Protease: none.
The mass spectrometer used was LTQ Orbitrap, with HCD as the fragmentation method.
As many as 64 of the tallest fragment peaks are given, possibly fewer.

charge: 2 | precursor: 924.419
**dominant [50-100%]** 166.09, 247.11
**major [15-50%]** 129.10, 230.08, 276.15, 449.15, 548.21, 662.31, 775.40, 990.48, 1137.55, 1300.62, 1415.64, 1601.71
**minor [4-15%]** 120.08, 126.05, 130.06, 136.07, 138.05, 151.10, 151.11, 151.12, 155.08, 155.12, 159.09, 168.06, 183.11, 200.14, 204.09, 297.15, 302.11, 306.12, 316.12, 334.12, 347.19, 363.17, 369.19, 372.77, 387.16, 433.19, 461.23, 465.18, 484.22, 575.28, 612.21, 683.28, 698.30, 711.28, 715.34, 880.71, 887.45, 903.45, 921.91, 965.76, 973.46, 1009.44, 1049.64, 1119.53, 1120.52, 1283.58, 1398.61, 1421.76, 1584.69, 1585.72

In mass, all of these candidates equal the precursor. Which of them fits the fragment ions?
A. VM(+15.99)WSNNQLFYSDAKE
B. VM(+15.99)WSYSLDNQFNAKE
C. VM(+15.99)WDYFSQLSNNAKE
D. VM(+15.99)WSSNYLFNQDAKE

Result: C, VM(+15.99)WDYFSQLSNNAKE. The b and y ions that match come to 6 for A, 8 for B, 16 for C and 6 for D.

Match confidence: 0.99
Peak assignments: 247.11: b2+, 990.48: y9+, 662.31: y6+, 1137.55: y10+, 1601.71: y13+, 548.21: b4+, 1415.64: y12+, 1300.62: y11+, 449.15: int(M(+15.99)WD), 775.40: y7+, 276.15: y2+, 120.08: Imm-F, 159.09: Imm-W, 136.07: Imm-Y, 575.28: y5+, 347.19: y3+, 183.11: b2-CH4SO+, 461.23: y4+, 334.12: int(M(+15.99)W), 302.11: int(WD), 387.16: int(SNNA), 903.45: y8+, 1584.69: y13-NH3+, 711.28: b5+, 484.22: b4-CH4SO+, 433.19: b3+, 1120.52: y10-NH3+, 1009.44: b8-CH4SO+, 465.18: int(WDY), 306.12: int(M(+15.99)W-CO), 1283.58: y11-NH3+, 612.21: int(M(+15.99)WDY), 316.12: int(SNN), 200.14: int(AK), 1398.61: y12-NH3+, 1119.53: y10-H2O+, 369.19: b3-CH4SO+, 973.46: y9-NH3+, 363.17: int(FSQ), 683.28: a5+